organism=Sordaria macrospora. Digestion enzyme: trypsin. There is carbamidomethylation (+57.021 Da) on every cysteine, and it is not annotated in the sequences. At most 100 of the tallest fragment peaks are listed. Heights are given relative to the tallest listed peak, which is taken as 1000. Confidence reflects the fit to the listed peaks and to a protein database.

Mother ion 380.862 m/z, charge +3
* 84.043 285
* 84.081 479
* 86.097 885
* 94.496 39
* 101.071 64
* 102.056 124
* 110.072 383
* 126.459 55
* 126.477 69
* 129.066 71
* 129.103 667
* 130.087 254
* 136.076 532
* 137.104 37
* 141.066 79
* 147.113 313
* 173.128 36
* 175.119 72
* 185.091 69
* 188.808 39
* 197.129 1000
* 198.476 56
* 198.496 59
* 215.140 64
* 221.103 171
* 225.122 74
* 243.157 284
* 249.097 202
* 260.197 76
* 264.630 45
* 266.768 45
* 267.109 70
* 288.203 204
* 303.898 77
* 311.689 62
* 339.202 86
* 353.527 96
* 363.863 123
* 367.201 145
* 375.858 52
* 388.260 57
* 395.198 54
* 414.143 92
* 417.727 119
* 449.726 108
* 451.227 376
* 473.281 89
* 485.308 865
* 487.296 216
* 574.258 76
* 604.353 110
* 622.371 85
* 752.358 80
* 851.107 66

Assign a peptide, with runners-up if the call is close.
ELM(+15.99)EHPQIK (confident)

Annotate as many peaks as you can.
84.04 (imm(E-H2O)), 84.08 (imm(K-NH3)), 86.10 (imm(L/I)), 101.07 (imm(Q)), 102.06 (a1), 110.07 (imm(H)), 129.10 (y1-H2O), 130.09 (y1-NH3), 147.11 (y1), 215.14 (a2), 225.12 (b2-H2O), 243.16 (y4^2), 260.20 (y2), 311.69 (y5^2), 339.20 (PQI internal), 367.20 (y6-H2O^2), 388.26 (y3), 414.14 (M(+15.99)EH internal), 417.73 (y7-CH4SO^2), 449.73 (y7^2), 485.31 (y4), 622.37 (y5)

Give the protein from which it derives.
ATP citrate synthase (acl1, A0A8S8ZNB4), residues 144 to 152.

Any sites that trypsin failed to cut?
Zero.